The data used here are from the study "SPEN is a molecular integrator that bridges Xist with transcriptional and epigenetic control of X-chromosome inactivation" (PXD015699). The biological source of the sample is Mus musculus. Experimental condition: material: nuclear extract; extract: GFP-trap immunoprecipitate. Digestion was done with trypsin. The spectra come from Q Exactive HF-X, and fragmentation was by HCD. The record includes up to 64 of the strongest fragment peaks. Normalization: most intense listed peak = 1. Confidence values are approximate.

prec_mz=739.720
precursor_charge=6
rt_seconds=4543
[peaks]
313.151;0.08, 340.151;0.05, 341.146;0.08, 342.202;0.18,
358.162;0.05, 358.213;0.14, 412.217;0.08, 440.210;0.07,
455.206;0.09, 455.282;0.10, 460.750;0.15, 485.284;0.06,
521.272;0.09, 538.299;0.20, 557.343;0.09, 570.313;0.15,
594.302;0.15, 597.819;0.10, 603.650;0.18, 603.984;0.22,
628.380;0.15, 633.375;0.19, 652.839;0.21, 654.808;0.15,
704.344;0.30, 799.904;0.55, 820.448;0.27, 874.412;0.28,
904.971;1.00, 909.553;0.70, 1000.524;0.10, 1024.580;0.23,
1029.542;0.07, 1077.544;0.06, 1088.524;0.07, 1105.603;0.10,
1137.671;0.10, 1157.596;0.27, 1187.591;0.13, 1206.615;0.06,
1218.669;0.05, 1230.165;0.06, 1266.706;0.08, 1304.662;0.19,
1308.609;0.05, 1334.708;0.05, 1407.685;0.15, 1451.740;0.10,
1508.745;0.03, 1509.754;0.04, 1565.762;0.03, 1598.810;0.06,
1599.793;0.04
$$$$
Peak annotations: 313.151 is internal-PTN, 341.146 is internal-PDGA, 358.213 is y_7-H2O++, 455.206 is b_4, 538.299 is internal-PPTNK, 603.650 is y_16+++, 603.984 is y_16+++ isotope, 652.839 is y_12++, 654.808 is b_11++, 704.344 is b_12++, 799.904 is y_14++, 820.448 is y_22+++, 874.412 is b_16++, 904.971 is y_16++, 1157.596 is y_11, 1230.165 is y_22++, 1304.662 is y_12, 1308.609 is b_11, 1407.685 is b_12, 1451.740 is y_13, 1598.810 is y_14
Top hit: GYPHWPARVDEVPDGAVKPPTNKLPIFFFGTHETAFLGPK (prob. 90%)
Theoretical neutral mass: 4432.2797 Da; Share of listed intensity explained: 56%; Backbone bonds with an ion: 10 of 39; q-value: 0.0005; Protein: PC4 and SFRS1-interacting protein (Psip1, Q99JF8); Residues: 17-56; Neutral mass: 4432.276 Da